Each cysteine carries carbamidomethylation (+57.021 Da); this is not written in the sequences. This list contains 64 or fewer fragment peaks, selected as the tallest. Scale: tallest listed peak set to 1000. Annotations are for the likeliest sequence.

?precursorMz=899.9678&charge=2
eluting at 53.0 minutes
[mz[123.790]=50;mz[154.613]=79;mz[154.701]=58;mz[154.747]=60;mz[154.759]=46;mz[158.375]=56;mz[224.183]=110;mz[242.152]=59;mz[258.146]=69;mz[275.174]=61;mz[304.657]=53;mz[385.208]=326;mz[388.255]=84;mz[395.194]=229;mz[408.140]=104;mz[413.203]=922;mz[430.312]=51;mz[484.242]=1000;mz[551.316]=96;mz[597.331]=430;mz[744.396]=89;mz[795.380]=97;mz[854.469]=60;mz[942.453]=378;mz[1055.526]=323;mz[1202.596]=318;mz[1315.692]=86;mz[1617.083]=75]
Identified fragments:
484.24 → b5
413.20 → b4
597.33 → b6
942.45 → y7
385.21 → a4
1055.53 → y8
1202.60 → y9
395.19 → b4-H2O
408.14 → internal DEY
795.38 → y6
551.32 → y4
744.40 → b7
1315.69 → y10
388.26 → y3
258.15 → y2-NH3
275.17 → y2
242.15 → internal LQ
Matches: {"(-17.03)-QTSLALFLFDEYLQK": "high"}
Chemical formula: C86H127N17O25; Theoretical neutral mass: 1797.9189 Da; Error: +1.2 ppm; Explained intensity: 87%; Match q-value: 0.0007; From protein: Ferritin (ANN_18295, A0ABQ8SPC1); Species: Periplaneta americana

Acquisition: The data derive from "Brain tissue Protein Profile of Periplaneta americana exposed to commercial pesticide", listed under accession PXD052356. This one is from Periplaneta americana. Recorded for this sample: material: brain tissue; treatment: commercial pesticide (Laxman Rekha). Proteolysis was carried out with trypsin. Precursors were fragmented using HCD; instrument: Q Exactive.